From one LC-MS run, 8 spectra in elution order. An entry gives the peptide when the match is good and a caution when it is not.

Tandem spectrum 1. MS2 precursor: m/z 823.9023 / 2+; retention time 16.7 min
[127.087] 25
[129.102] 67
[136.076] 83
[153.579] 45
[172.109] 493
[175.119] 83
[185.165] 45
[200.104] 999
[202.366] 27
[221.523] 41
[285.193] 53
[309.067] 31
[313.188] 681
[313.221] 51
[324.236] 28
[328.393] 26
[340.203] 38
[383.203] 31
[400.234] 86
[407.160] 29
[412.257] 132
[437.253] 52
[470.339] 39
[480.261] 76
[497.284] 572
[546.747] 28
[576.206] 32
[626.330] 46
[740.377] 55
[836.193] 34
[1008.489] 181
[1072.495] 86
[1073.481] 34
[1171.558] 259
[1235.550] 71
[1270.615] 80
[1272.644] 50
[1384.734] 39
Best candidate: (+57.02)-AALVYGQM(+15.99)NEPPGAR (confidence 75%)
Assigned peaks:
136.076 immonium Y
172.109 a2
175.119 y1
200.104 b2
285.193 a3
313.188 b3
383.203 y4-NH3
400.234 y4
412.257 b4
480.261 y5-NH3
497.284 y5
626.330 y6
740.377 y7
1008.489 y10-CH4SO
1072.495 y10
1171.558 y11-CH4SO
1235.550 y11
1270.615 y12-CH4SO

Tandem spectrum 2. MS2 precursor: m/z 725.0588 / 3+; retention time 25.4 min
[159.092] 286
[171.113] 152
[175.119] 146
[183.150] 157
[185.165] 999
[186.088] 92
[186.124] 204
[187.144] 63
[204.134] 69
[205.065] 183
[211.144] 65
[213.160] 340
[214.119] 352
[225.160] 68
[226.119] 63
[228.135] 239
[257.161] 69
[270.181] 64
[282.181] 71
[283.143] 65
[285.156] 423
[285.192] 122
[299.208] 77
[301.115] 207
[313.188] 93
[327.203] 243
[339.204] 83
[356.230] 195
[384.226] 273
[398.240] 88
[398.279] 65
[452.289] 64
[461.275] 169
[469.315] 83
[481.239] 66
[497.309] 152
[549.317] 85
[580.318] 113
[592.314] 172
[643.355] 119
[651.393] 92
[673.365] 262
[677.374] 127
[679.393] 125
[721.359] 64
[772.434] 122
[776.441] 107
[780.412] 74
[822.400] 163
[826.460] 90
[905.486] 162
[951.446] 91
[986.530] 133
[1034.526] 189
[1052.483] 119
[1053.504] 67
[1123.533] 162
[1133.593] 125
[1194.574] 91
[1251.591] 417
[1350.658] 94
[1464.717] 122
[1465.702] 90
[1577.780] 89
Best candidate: IVGGVAVINVGAATETEMKEK(+57.02) (confidence 60%); IVGGVAVINVGAATETEMK(+57.02)EK (confidence 10%)
Same sequence; the site is what is uncertain.
Assigned peaks, assuming the first:
185.165 a2
186.124 y1-H2O
204.134 y1
213.160 b2
214.119 internal VGG
228.135 internal GVA
270.181 b3
285.156 internal GGVA
299.208 a4
313.188 internal VGGV
327.203 b4
384.226 internal INVG
398.240 internal AVIN
461.275 y3
469.315 a6
497.309 b6
592.314 y4
721.359 y5
822.400 y6
951.446 y7
1123.533 y9
1194.574 y10
1251.591 y11
1350.658 y12
1577.780 y14

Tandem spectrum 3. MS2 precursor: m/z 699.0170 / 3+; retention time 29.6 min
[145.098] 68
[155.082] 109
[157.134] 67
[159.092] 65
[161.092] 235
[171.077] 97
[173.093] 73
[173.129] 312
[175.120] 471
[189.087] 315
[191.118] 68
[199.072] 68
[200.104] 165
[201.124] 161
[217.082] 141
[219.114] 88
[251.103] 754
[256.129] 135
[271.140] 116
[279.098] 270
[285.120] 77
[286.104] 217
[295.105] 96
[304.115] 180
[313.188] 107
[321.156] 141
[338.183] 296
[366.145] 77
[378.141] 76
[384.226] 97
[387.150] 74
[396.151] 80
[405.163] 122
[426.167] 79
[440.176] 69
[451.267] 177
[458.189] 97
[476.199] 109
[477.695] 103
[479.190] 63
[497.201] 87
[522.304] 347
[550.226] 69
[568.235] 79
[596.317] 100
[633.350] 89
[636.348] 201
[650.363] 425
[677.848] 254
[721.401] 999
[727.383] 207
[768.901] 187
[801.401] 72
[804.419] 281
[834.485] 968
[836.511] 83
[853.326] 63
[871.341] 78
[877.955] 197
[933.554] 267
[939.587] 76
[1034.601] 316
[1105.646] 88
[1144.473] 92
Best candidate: no reliable match

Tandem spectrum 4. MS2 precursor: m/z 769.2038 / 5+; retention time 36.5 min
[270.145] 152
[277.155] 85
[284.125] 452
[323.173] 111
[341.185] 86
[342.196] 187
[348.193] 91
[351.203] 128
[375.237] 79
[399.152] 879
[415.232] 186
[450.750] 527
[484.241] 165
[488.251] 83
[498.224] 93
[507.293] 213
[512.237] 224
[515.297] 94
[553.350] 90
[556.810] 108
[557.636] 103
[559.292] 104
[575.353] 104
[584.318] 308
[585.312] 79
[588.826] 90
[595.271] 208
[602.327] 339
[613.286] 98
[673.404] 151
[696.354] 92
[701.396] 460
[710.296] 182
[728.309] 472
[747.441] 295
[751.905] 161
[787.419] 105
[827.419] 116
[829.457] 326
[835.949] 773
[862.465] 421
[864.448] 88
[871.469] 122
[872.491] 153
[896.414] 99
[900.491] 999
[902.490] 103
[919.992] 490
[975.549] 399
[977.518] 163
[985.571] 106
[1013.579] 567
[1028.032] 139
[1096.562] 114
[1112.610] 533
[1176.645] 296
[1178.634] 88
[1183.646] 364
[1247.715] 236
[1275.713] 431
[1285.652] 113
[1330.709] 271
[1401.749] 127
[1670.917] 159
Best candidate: RGSITSVQAIYVPADDLTDPAPATAFAHLDATTVLSR via the M+1 peak (confidence 99%)
Assigned peaks:
270.145 internal PAT
277.155 internal IY
284.125 internal PAD
341.185 internal APAT
342.196 b7-H2O++
348.193 internal AIY
351.203 b7++
375.237 y3
399.152 internal PADD
415.232 b8++
450.750 b9++
488.251 internal PATAF
507.293 b10++
512.237 internal PADDL
515.297 b5
556.810 y10++
557.636 y16+++
559.292 internal PATAFA
575.353 y5
584.318 b6-H2O
588.826 b11++
602.327 b6
613.286 internal PADDLT
673.404 a7
701.396 b7
747.441 y7
751.905 y14++
787.419 y15++
829.457 b8
835.949 y16++
862.465 y8
871.469 y17++
900.491 b9
919.992 y18++
975.549 y9
977.518 y19++
1013.579 b10
1028.032 y20++
1112.610 y10
1176.645 b11
1183.646 y11
1247.715 a12
1275.713 b12
1330.709 y12
1401.749 y13

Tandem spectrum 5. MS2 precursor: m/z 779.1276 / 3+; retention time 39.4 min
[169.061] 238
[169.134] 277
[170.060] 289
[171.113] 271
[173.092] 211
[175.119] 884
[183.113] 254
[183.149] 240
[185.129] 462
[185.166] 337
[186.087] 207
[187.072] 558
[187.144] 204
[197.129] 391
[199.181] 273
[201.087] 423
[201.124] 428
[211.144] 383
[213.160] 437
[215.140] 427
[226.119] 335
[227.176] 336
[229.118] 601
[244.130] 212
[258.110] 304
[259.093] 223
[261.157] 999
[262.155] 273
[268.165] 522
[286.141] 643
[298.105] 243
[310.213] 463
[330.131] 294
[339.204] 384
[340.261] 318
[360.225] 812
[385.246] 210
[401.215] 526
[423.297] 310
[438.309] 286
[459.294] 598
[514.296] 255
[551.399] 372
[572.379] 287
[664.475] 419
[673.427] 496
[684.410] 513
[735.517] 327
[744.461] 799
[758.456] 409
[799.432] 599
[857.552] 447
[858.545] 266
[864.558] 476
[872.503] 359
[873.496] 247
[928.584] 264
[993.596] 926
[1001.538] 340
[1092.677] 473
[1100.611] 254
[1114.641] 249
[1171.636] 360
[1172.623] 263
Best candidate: KPLVIIAEEVEGEALATLVVNK (confidence 99%)
Assigned peaks:
211.144 b4-NH3++
244.130 y2-NH3
258.110 internal GEA
261.157 y2
286.141 internal VEG
310.213 internal PLV
330.131 internal AEE
360.225 y3
385.246 internal ATLV
423.297 internal PLVI
438.309 b4
459.294 y4
551.399 b5
572.379 y5
664.475 b6
673.427 y6
735.517 b7
744.461 y7
857.552 y8
864.558 b8
873.496 b17-H2O++
928.584 y9
993.596 b9
1092.677 b10
1114.641 y11

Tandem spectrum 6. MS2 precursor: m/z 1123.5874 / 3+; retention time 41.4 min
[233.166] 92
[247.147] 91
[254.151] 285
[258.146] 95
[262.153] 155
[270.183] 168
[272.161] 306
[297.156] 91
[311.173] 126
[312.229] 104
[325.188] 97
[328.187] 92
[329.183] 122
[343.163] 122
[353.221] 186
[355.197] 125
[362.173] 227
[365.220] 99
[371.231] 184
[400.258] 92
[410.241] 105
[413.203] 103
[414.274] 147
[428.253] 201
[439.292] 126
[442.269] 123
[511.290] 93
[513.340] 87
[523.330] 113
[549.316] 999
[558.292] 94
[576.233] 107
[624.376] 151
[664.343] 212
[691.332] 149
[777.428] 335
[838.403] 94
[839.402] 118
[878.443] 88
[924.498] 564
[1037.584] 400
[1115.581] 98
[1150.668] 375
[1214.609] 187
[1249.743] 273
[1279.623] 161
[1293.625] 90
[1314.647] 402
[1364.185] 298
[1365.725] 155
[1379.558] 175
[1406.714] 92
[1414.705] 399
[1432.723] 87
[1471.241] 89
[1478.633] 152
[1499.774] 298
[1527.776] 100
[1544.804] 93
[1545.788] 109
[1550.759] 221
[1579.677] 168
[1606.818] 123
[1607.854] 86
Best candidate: VGLTGLTVAEYFRDEENQD(-18.01)VLLFIDNIFR (confidence 35%); VGLTGLTVAEYFRD(-18.01)EENQDVLLFIDNIFR (confidence 30%); VGLTGLTVAEYFRDEE(-18.01)NQDVLLFIDNIFR (confidence 10%); VGLTGLTVAEYFRDE(-18.01)ENQDVLLFIDNIFR (confidence 10%)
Same sequence; the site is what is uncertain.
Assigned peaks, assuming the first:
254.151 internal GLT-H2O
270.183 b3
272.161 internal GLT
329.183 internal GLTG
343.163 internal IDN
353.221 b4-H2O
371.231 b4
400.258 a5
410.241 b5-H2O
428.253 b5
523.330 b6-H2O
549.316 y4
624.376 b7-H2O
664.343 y5
777.428 y6
924.498 y7
1037.584 y8
1150.668 y9
1214.609 y19++
1249.743 y10
1314.647 y21++
1364.185 y22++
1414.705 y23++
1471.241 y24++
1499.774 y25++
1606.818 y27++

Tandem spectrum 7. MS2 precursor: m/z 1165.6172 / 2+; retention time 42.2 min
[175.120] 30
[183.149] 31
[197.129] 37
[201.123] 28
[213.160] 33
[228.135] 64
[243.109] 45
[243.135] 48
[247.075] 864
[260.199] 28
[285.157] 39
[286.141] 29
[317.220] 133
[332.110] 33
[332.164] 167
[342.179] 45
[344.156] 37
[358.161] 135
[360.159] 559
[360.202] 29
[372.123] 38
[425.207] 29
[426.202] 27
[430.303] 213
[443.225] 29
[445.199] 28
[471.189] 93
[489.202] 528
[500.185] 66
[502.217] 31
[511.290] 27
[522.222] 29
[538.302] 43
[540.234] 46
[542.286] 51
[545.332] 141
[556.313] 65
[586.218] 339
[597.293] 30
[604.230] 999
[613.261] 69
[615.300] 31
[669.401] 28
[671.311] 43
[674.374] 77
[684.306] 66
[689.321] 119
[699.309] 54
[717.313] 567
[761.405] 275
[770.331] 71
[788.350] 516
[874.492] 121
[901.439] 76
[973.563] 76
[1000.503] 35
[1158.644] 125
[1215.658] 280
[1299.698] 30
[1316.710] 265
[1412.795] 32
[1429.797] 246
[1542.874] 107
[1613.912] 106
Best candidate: (+27.99)-AM(+15.99)LEDIAILTGGQVISEDLGIK (confidence 90%)
Assigned peaks:
201.123 internal IS
213.160 internal VI
228.135 internal QV
243.109 internal GGQ
243.135 internal LE
247.075 b2
260.199 y2
285.157 internal GQV
286.141 internal DLG
317.220 y3
332.110 internal SED
332.164 a3
342.179 internal GGQV
344.156 internal TGGQ
358.161 internal LED
360.159 b3
425.207 b4-CH4SO
430.303 y4
471.189 b4-H2O
489.202 b4
540.234 b5-CH4SO
545.332 y5
586.218 b5-H2O
604.230 b5
674.374 y6
689.321 a6
699.309 b6-H2O
717.313 b6
761.405 y7
770.331 b7-H2O
788.350 b7
874.492 y8
901.439 b8
973.563 y9
1158.644 y11
1215.658 y12
1316.710 y13
1429.797 y14
1542.874 y15
1613.912 y16

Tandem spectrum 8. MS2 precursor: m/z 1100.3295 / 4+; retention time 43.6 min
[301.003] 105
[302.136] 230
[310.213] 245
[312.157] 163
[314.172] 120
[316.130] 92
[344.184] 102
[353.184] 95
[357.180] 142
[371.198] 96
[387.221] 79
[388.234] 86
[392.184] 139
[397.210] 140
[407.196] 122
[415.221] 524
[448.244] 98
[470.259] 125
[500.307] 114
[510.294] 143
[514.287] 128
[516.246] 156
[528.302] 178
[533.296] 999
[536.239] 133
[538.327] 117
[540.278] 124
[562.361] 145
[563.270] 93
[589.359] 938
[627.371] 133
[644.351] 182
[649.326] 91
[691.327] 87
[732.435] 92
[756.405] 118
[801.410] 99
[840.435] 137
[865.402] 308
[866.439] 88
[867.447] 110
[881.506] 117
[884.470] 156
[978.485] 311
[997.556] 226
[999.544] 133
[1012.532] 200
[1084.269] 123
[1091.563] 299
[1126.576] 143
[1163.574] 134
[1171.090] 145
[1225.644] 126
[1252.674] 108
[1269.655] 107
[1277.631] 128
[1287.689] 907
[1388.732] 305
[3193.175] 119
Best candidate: LTAEIVEQIVESDVEEFKVIYLDTATATPVILDTLEMEK via the M+3 peak (confidence 90%)
Assigned peaks:
302.136 internal TAE
310.213 internal PVI
314.172 internal AEI
344.184 internal TLE
387.221 a4
392.184 internal YLD
397.210 b4-H2O
407.196 y3
415.221 b4
470.259 internal IVEQ
500.307 a5
510.294 b5-H2O
528.302 b5
536.239 y4
538.327 internal PVILD
627.371 b6
644.351 y11++
649.326 y5
756.405 b7
865.402 y7
867.447 b8-NH3
884.470 b8
978.485 y8
997.556 b9
1091.563 y9
1287.689 y11
1388.732 y12

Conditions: In terms of species, the sample is from Nitrospira moscoviensis. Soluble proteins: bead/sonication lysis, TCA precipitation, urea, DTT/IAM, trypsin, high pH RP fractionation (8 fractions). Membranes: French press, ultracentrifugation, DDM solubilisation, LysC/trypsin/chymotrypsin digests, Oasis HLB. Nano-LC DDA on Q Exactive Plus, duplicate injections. Experimental condition: strain: M-1; genome: NZ_CP011801.1; material: cells; medium: NOB mineral salts medium with nitrite; setting: membrane bioreactor, steady state; extract: membrane protein fraction (DDM solubilised). The sample was digested using trypsin.